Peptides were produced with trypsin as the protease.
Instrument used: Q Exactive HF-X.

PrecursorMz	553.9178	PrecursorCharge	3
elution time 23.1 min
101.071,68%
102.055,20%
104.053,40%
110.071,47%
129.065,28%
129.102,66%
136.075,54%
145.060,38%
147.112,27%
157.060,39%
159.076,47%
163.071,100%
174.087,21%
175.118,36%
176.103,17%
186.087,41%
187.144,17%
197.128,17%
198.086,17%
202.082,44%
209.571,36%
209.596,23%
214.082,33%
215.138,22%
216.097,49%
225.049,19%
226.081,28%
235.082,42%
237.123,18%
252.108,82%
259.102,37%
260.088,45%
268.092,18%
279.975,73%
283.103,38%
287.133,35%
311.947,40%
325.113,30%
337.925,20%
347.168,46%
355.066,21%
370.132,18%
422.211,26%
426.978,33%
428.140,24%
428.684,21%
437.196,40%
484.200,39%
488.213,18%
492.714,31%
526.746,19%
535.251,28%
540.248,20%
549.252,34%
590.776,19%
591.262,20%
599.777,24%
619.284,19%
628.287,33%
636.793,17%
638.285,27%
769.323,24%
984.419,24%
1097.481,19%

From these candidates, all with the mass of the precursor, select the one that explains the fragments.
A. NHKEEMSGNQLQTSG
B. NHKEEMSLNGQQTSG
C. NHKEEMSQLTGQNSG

Candidate C, NHKEEMSQLTGQNSG.

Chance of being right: 0.99
What each peak is:
- y2, 163.071
- b2, 252.108
- b5, 638.285
- b6, 769.323
- b7++, 428.684
- b8, 984.419
- b8++, 492.714
- b9++, 549.252
- b10++, 599.777
- b11++, 628.287
- y2-H2O, 145.060
- y3-H2O, 259.102
- y3-NH3, 260.088
- b2-NH3, 235.082
- b8-NH3++, 484.200
- b9-H2O++, 540.248
- b10-H2O++, 590.776
- b10-NH3++, 591.262
- b11-H2O++, 619.284
- int(TGQ), 287.133
- imm. Q, 101.071
- imm. E, 102.055
- imm. M, 104.053
- imm. H, 110.071